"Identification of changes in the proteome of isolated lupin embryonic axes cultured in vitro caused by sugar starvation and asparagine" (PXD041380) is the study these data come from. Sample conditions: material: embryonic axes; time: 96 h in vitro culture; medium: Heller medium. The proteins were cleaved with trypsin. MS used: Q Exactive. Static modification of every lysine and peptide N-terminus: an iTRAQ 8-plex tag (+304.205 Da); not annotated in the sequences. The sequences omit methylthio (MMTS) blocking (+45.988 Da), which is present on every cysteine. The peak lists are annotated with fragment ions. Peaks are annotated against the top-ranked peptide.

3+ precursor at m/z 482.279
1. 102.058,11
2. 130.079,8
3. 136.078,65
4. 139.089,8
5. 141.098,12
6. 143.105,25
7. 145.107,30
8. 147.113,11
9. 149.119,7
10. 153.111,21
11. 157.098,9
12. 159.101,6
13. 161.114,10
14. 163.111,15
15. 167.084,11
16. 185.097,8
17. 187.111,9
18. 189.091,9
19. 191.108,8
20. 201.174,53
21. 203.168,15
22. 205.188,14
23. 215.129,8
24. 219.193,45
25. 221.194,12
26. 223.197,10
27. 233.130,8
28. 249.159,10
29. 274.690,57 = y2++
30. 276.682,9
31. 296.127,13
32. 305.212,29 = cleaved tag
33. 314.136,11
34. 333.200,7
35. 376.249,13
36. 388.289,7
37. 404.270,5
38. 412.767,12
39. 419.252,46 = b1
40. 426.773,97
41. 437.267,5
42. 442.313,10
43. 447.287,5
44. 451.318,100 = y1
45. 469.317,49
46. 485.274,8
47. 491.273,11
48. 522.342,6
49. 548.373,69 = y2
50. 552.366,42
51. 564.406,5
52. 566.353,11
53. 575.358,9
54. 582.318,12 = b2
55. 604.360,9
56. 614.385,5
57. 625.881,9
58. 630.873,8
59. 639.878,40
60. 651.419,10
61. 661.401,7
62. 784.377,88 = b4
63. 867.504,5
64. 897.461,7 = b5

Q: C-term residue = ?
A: Lysine [K].

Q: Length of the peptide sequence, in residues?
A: Peptide length = 7 residues.

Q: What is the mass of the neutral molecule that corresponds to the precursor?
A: 1443.815 Da [(m/z − 1.00728) × 3].

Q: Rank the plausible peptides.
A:
  NYSDLPK (0.95)

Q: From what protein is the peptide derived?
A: Adenylosuccinate synthetase, chloroplastic (PURA, A0A6A4NF77, Lupinus albus), residues 446 to 452; it is shared, with other genes numbering 1.